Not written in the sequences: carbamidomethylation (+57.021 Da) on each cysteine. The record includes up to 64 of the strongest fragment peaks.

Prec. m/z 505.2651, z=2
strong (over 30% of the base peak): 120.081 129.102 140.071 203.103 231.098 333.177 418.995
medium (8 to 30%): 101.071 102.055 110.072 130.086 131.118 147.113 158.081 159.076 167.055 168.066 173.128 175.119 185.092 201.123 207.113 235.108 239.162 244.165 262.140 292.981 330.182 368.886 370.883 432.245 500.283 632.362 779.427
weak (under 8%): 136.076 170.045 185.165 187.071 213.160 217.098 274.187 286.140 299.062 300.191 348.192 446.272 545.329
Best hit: TEFSLVADK
Chance of being right: 0.99
Other contenders: -
Modifications: none | Formula: C45H72N10O16 | Mass error: +2.8 ppm | Backbone bonds with an ion: 7 of 8 | Taxon: Rattus norvegicus | Residues whose order the peaks leave open: T1-E2
Peak labels: y1 147.113, y2 262.140, y3 333.177, y4 432.245, y5 545.329, y6 632.362, y7 779.427, b2 231.098, y1-H2O 129.102, y1-NH3 130.086, a2 203.103, internal AD-CO 159.076, internal SL-CO 173.128, internal LV-CO 185.165, internal AD 187.071, internal SL 201.123, internal FS-CO 207.113, internal LV 213.160, internal FS-H2O 217.098, internal FS 235.108, internal VAD 286.140, internal SLV 300.191, internal FSL-H2O 330.182, internal FSL 348.192, E immonium 102.055, F immonium 120.081

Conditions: Biological source: Rattus norvegicus. Scent marks, urine or clitoral gland extracts diluted in 25 mM ammonium bicarbonate, in-solution trypsin digestion; nanoLC C18 (50 cm) 3-40% acetonitrile gradient, Q Exactive or Q Exactive HF, DDA top-10 HCD, label-free quantification. Sample details: method: nanoLC-MS/MS, data-dependent acquisition, label-free. The peptides come from proteins digested with trypsin.